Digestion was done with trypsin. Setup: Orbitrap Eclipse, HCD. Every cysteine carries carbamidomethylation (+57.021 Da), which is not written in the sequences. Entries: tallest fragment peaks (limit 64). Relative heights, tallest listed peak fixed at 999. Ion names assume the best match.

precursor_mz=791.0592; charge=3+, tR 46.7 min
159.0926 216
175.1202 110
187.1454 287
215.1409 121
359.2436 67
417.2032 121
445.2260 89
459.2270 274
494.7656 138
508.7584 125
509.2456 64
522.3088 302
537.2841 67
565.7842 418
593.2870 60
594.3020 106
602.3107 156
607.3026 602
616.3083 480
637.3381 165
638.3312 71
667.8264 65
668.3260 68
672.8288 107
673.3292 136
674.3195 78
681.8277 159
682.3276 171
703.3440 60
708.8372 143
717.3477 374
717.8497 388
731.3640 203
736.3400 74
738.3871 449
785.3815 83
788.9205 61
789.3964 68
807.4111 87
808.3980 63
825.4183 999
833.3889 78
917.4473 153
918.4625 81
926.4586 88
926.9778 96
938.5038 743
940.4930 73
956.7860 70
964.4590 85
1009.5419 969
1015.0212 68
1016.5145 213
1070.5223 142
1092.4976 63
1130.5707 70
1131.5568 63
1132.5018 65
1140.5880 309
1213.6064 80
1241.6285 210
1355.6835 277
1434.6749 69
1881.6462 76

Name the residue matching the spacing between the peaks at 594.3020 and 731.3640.
The residue matching the gap of 137.0620 is histidine (H), residue mass 137.0589.

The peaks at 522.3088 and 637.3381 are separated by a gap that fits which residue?
Peak-to-peak difference 115.0293; matches aspartate (D), residue mass 115.0269.

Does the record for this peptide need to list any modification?
No modification to report.

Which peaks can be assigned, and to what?
- 159.0926: immonium W
- 175.1202: y1
- 187.1454: a2
- 215.1409: b2
- 359.2436: y3
- 417.2032: internal LSTD
- 459.2270: b8^2
- 508.7584: b9^2
- 522.3088: y4
- 537.2841: b5
- 565.7842: b10^2
- 594.3020: b6
- 607.3026: b11-H2O^2
- 616.3083: b11^2
- 637.3381: y5
- 672.8288: b12-H2O^2
- 673.3292: b12-H2O^2 13C
- 681.8277: b12^2
- 682.3276: b12^2 13C
- 708.8372: b13-NH3^2
- 717.3477: b13^2
- 717.8497: b13^2 13C
- 731.3640: b7
- 738.3871: y6
- 807.4111: y7-H2O
- 808.3980: y7-NH3
- 825.4183: y7
- 917.4473: b8
- 938.5038: y8
- 1009.5419: y9
- 1016.5145: b9
- 1070.5223: y19-NH3^2
- 1130.5707: b10
- 1140.5880: y10
- 1213.6064: b11-H2O
- 1241.6285: y11
- 1355.6835: y12

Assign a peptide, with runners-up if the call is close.
TLQGHGHWVNTMALSTDYALR
Confidence: confident

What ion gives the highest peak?
The m/z 825.4183 peak is y7, meaning the last 7 residues (STDYALR), charge 1+.